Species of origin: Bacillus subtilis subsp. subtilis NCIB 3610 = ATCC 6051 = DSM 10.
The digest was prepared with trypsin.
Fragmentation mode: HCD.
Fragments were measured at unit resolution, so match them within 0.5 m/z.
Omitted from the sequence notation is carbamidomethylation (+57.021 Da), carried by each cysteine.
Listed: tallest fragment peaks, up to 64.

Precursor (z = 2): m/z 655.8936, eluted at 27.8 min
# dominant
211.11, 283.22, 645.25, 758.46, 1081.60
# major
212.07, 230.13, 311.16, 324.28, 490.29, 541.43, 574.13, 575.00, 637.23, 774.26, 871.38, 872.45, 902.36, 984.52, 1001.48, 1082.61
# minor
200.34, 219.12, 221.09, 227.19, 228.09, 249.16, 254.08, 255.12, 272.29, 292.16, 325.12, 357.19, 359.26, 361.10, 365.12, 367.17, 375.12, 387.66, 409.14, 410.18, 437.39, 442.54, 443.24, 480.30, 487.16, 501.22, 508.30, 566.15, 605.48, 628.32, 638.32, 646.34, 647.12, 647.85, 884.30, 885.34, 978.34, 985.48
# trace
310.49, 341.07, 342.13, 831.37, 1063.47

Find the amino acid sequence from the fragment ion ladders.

Given a precursor m/z of 655.8936 and a charge of 2+, the neutral mass equals 1309.773 Da.

For the y series, read from the C-terminus and start from water plus a proton (19.018):
y2 272.29: +253.27 = perhaps P + R (order unknown)
y3 359.26: +86.97 = S
y4 487.16: +127.90 = K/Q
y5 574.13: +86.97 = S
y6 645.25: +71.12 = A
y7 758.46: +113.21 = L/I
y8 871.38: +112.92 = L/I
y9 984.52: +113.14 = L/I
y10 1081.60: +97.08 = P
Remaining mass between the last y ion and MH+: 229.18 = perhaps D + N, or K/Q + T (order unknown)

What the steps support is <229.18>PLLLAS(K/Q)S<253.27>; they leave the rest open. L is written for L/I.

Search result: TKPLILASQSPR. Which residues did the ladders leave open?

TK weighs 229.143, for the gap of 229.18.
PR weighs 253.154, for the gap of 253.27.
The peptide's calculated mass is 1309.772 Da.

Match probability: 0.99
Fragment matches: 1081.60 (y10), 758.46 (y7), 645.25 (y6), 871.38 (y8), 1082.61 (y10 13C), 541.43 (y10^2), 574.13 (y5), 230.13 (b2), 872.45 (y8 13C), 984.52 (y9), 272.29 (y2), 647.12 (parent-H2O^2), 487.16 (y4), 628.32 (y6-NH3), 646.34 (y6 13C), 985.48 (y9 13C), 255.12 (y2-NH3), 359.26 (y3), 605.48 (y11^2), 254.08 (y2-H2O), 1063.47 (y10-H2O), 341.07 (y3-H2O)